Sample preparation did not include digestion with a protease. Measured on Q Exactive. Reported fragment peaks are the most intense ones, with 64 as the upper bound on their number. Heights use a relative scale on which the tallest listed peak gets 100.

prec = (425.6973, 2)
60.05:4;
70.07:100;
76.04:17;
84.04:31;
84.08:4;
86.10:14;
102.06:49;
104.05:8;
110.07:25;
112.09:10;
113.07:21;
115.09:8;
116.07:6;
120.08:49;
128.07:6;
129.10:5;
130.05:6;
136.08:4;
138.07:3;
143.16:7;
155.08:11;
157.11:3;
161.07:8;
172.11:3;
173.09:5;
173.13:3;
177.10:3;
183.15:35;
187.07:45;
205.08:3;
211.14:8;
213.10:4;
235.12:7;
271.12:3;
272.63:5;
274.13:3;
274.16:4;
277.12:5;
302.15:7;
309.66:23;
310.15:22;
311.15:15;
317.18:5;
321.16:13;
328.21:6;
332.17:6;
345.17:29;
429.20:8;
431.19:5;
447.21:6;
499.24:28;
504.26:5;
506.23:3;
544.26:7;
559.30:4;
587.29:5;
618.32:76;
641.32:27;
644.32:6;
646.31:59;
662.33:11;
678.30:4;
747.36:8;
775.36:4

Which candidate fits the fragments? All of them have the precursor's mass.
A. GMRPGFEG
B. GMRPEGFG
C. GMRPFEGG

A
Matched b and y ions: 8 for A, 5 for B and 5 for C.

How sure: probable
Assigned peaks: 70.07 -> imm P | 76.04 -> y(1) | 84.04 -> imm E-H2O | 102.06 -> imm E | 104.05 -> imm M | 112.09 -> imm R-NH3 | 120.08 -> imm F | 155.08 -> internal PG | 161.07 -> a(2) | 187.07 -> y(2)-H2O | 205.08 -> y(2) | 277.12 -> internal FE | 302.15 -> internal PGF | 317.18 -> a(3) | 345.17 -> b(3) | 431.19 -> internal PGFE | 499.24 -> b(5) | 506.23 -> y(5) | 618.32 -> a(6) | 644.32 -> y(6)-H2O | 646.31 -> b(6) | 662.33 -> y(6) | 747.36 -> a(7) | 775.36 -> b(7)